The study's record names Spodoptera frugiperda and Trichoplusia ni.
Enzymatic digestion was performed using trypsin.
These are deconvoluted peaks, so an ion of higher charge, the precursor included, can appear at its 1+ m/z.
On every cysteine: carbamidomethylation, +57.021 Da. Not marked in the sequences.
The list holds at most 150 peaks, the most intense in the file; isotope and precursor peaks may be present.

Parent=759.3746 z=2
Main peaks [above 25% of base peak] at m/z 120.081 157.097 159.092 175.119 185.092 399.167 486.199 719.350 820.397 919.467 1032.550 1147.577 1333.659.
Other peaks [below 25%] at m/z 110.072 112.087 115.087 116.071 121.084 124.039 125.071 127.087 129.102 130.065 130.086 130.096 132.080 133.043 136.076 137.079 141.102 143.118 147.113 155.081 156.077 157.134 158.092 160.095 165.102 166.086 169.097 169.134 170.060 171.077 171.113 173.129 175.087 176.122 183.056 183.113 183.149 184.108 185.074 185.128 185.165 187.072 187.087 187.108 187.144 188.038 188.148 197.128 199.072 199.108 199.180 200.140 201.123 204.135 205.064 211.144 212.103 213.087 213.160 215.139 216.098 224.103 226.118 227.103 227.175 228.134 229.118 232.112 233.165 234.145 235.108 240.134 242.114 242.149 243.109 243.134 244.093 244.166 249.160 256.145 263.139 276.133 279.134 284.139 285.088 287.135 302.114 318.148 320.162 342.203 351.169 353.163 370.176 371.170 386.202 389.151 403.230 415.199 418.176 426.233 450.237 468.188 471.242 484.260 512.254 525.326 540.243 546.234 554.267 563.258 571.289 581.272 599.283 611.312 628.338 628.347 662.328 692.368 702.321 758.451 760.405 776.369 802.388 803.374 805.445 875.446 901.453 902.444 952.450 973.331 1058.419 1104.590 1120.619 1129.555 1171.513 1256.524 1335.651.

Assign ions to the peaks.
* 919.467 = y8
* 820.397 = y7
* 159.092 = imm(W)
* 1147.577 = y10
* 486.199 = b4
* 157.097 = a2
* 1032.550 = y9
* 399.167 = int PWD
* 175.119 = y1
* 719.350 = y6
* 185.092 = b2
* 1333.659 = y11
* 302.114 = int WD
* 201.123 = int VT
* 284.139 = int PW
* 571.289 = a5
* 599.283 = b5
* 371.170 = b3
* 563.258 = y4
* 256.145 = int PW-CO
* 229.118 = int DI
* 662.328 = y5
* 512.254 = int PWDI
* 415.199 = int WDI
* 185.165 = int IV-CO
* 160.095 = imm(W) iso1
* 287.135 = y2-NH3
* 468.188 = b4-H2O
* 581.272 = b5-H2O
* 546.234 = y4-NH3
* 183.113 = int VT-H2O
* 173.129 = int VT-CO
* 902.444 = y8-NH3
* 353.163 = b3-H2O
* 133.043 = imm(C(cam))
* 213.160 = int IV
* 803.374 = y7-NH3
* 403.230 = y3
* 386.202 = y3-NH3
* 158.092 = y1-NH3
* 418.176 = int TGVC
* 901.453 = y8-H2O
* 176.122 = y1 iso1
* 389.151 = int CVE
* 702.321 = y6-NH3
* 112.087 = imm(R-NH3)
* 802.388 = y7-H2O

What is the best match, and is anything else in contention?
SPWDIVTGVCVER, 0.99

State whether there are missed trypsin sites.
No site was missed.

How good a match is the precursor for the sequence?
+0.2 ppm, based on a calculated m/z of 759.3745.